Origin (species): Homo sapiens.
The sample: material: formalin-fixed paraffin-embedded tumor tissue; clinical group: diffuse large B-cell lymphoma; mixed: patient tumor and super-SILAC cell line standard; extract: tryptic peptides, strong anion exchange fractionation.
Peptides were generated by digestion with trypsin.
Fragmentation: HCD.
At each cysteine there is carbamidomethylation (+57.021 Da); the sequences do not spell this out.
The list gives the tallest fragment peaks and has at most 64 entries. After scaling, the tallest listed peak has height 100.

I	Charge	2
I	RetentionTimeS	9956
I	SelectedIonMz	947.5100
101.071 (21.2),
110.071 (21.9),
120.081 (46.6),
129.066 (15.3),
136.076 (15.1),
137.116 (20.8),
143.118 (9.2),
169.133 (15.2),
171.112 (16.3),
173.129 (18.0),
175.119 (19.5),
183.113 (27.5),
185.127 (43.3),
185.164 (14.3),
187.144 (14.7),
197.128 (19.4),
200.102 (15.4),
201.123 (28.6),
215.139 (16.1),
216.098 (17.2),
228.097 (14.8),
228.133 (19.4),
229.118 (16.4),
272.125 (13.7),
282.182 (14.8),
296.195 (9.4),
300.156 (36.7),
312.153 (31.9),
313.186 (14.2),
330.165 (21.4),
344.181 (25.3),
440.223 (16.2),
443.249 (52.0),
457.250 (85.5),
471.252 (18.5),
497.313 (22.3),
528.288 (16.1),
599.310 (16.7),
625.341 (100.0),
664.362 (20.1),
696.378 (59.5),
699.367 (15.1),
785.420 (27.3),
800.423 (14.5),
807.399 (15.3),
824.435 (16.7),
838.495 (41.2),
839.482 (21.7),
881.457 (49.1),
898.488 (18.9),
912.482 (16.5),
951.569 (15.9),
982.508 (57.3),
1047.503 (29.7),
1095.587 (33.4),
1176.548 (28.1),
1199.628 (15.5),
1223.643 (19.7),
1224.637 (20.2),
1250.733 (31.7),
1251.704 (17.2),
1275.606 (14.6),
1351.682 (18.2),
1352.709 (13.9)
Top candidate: VTELVQQLTGQAPAPGQR isolated at M+1
Confidence in the match: 0.75
Other contenders: VTELVQ(+0.98)QLTGQAPAPGQR [0.05]; VTELVQQ(+0.98)LTGQAPAPGQR [0.05]
Measured neutral mass: 1893.005 Da (M+1 peak)
What each peak is for the leading candidate:
- Imm-Q, 101.071
- a2, 173.129
- y1, 175.119
- b2-H2O, 183.113
- int(LT-CO), 187.144
- int(LT-H2O), 197.128
- int(QA), 200.102
- b2, 201.123
- int(LT), 215.139
- int(VQ), 228.133
- b3-H2O, 312.153
- b3, 330.165
- int(TEL), 344.181
- y4-NH3, 440.223
- b4, 443.249
- y4, 457.250
- int(QQLT), 471.252
- y5, 528.288
- y6, 625.341
- y7, 696.378
- y8, 824.435
- y9, 881.457
- y10, 982.508
- y11, 1095.587
- y12, 1223.643
- y12 isotope, 1224.637